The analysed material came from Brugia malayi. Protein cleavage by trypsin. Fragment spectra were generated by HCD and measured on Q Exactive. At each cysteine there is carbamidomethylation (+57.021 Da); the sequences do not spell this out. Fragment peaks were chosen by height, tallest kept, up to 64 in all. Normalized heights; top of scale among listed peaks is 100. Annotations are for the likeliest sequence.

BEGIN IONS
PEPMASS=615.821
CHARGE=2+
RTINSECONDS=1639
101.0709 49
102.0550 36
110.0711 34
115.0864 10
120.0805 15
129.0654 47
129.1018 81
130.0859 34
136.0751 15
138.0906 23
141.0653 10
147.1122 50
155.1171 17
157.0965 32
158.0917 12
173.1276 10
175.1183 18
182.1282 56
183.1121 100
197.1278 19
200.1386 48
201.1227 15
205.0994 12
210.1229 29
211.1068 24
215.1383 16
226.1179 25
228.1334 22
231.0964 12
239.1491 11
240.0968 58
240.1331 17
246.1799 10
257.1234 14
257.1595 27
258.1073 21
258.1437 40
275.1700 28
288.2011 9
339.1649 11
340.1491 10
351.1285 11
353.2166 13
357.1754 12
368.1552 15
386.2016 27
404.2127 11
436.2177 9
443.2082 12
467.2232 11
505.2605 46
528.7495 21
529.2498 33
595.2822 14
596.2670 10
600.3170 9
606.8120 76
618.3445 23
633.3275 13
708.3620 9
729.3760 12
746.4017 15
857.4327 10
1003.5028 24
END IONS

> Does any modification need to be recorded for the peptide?
No, there is none to report.

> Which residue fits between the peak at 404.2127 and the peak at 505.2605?
Measured gap 101.0478 versus residue mass 101.0477: a match to threonine (T).

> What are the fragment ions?
a1 101.0709, immonium E 102.0550, y1-H2O 129.1018, y1-NH3 130.0859, y1 147.1122, LT-H2O internal 197.1278, a2 200.1386, b2-H2O 210.1229, b2-NH3 211.1068, LT internal 215.1383, b2 228.1334, TE internal 231.0964, EQ-H2O internal 240.0968, QQ internal 257.1234, y2-H2O 257.1595, EQ internal 258.1073, y2-NH3 258.1437, y2 275.1700, b3-H2O 339.1649, b3-NH3 340.1491, b3 357.1754, y3-H2O 386.2016, y3 404.2127, b4-H2O 467.2232, y4 505.2605, b5-H2O 595.2822, b5-NH3 596.2670, precursor-H2O^2 606.8120, y5 618.3445, b6-H2O 708.3620, y6-NH3 729.3760, y6 746.4017, y7-NH3 857.4327, y8 1003.5028

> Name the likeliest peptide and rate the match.
QVEQQLTEQK
Reliability: firm

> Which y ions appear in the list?
y1, y2, y3, y4, y5, y6 and y8.

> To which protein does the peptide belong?
Prefoldin subunit 3 (bma-pfd-3, A0A0H5S8J6), residues 53 to 62.

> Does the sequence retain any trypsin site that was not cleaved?
None present.

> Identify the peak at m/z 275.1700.
m/z 275.1700 is y2: the last 2 residues (QK), charge 1+.